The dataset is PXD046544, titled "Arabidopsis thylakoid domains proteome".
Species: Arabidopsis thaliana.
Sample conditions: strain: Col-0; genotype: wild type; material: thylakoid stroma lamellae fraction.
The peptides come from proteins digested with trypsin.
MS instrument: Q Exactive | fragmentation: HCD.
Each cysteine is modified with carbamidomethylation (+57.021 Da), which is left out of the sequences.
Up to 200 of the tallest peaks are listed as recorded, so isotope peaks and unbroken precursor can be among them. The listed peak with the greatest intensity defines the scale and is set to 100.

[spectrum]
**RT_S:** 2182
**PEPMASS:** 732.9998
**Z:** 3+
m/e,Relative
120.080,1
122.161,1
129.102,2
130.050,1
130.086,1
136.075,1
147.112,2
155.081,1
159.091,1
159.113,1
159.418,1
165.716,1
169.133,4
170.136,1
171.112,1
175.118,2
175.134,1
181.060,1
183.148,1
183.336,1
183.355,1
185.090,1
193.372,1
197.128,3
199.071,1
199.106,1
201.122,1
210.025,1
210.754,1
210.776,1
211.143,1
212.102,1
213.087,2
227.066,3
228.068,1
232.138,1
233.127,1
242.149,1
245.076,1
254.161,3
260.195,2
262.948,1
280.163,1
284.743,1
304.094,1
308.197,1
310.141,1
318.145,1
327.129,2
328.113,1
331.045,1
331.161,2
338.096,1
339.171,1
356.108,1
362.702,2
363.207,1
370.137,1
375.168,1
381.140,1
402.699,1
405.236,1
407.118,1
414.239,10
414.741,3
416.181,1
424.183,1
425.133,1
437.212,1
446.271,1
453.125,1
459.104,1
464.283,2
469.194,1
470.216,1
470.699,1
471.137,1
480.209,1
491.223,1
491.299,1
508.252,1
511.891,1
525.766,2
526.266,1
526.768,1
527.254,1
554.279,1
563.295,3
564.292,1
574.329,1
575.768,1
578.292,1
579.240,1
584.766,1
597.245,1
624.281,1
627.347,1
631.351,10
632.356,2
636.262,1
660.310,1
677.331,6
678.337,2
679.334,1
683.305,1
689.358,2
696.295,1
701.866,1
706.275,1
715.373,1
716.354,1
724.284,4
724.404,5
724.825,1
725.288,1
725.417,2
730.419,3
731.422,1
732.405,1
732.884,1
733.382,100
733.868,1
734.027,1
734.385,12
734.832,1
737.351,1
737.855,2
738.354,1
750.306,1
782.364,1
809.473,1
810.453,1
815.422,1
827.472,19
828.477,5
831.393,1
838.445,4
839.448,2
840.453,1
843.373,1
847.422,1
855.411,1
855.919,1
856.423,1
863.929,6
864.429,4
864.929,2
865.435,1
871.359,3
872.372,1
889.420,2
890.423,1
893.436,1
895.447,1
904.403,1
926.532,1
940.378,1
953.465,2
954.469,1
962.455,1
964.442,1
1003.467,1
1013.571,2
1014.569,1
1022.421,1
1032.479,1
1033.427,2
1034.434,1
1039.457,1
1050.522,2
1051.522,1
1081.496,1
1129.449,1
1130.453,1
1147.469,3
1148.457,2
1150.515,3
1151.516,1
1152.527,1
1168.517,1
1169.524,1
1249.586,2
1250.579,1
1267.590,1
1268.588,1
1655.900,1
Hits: {"[-17.0265]-QDEDPRPPDNPDNPYGFLK": "near certain, 99%"}
Chemical formula: C97H137N25O34
Calculated mass: 2195.9760 Da
Intensity explained: 26%
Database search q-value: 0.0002
Measured neutral mass: 2195.978 Da
Order not shown by the fragments: Q1-D2, P5-R6, P7-D9, G16-F17
Peak identities:
- 120.080: imm. F
- 129.102: y1-H2O
- 130.086: y1-NH3
- 136.075: imm. Y
- 147.112: y1
- 199.071: a2
- 227.066: b2
- 228.068: b2 M+1
- 260.195: y2
- 310.141: int. PPD
- 318.145: int. PYG
- 327.129: int. PDN
- 328.113: a3
- 338.096: b3-H2O
- 356.108: b3
- 362.702: y6²⁺
- 363.207: y6²⁺ M+1
- 375.168: int. NPY
- 424.183: int. PPDN
- 446.271: y4-H2O
- 453.125: b4-H2O
- 464.283: y4
- 471.137: b4
- 525.766: y9²⁺
- 526.266: y9²⁺ M+1
- 526.768: y9²⁺ M+2
- 563.295: int. PRPPD
- 578.292: int. PYGFL
- 627.347: y5
- 636.262: int. PPDNPD
- 677.331: int. PRPPDN
- 678.337: int. PRPPDN M+1
- 679.334: int. PRPPDN M+2
- 696.295: a6
- 706.275: b6-H2O
- 724.284: b6
- 724.404: y6
- 725.288: b6 M+1
- 737.351: y13²⁺
- 737.855: y13²⁺ M+1
- 738.354: y13²⁺ M+2
- 838.445: y7
- 839.448: y7 M+1
- 840.453: y7 M+2
- 855.411: y15-NH3²⁺
- 855.919: y15-NH3²⁺ M+1
- 856.423: y15-NH3²⁺ M+2
- 863.929: y15²⁺
- 864.429: y15²⁺ M+1
- 864.929: y15²⁺ M+2
- 865.435: y15²⁺ M+3
- 953.465: y8
- 954.469: y8 M+1
- 1033.427: b9
- 1034.434: b9 M+1
- 1050.522: y9
- 1051.522: y9 M+1
- 1129.449: b10-H2O
- 1130.453: b10-H2O M+1
- 1147.469: b10